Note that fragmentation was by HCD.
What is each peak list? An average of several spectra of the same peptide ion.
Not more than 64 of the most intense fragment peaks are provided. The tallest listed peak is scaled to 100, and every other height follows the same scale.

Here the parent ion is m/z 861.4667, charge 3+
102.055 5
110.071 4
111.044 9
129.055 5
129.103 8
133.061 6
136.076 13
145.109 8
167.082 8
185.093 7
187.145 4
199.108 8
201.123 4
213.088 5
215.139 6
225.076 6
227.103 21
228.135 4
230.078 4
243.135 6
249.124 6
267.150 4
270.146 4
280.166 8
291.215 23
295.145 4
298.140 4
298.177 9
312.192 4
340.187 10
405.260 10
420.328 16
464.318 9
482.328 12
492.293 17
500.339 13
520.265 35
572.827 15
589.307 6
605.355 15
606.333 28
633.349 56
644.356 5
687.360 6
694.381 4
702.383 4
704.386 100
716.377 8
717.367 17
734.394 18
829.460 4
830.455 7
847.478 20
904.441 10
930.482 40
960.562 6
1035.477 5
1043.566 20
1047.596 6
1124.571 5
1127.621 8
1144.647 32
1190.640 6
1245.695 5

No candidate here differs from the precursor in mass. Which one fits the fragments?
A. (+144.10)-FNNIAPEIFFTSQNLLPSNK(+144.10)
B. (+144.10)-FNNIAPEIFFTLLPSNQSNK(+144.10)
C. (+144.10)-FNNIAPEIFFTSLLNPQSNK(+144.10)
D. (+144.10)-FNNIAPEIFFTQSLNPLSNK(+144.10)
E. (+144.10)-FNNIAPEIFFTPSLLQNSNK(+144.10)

E
Matching b and y ions: 12 for A, 13 for B, 12 for C, 13 for D and 17 for E.

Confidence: secure
Assigned peaks:
102.055: Imm-E
145.109: intact tag
167.082: int(PS-H2O)
185.093: int(PS)
199.108: int(TP)
201.123: int(SL)
215.139: int(EI-CO)
227.103: int(PE)
228.135: int(NI)
243.135: int(EI)
249.124: int(FT)
267.150: int(FF-CO)
280.166: int(PSL-H2O)
291.215: y1
295.145: int(FF)
298.140: int(APE)
298.177: int(PSL)
340.187: int(PEI)
405.260: y2
492.293: y3
520.265: b3
572.827: y9^2
589.307: y4-NH3
605.355: a4
606.333: y4
633.349: b4
687.360: b5-NH3
704.386: b5
716.377: y5-H2O
717.367: y5-NH3
734.394: y5
829.460: y6-H2O
830.455: y6-NH3
847.478: y6
930.482: b7
960.562: y7
1043.566: b8
1047.596: y8
1127.621: y9-NH3
1144.647: y9
1190.640: b9
1245.695: y10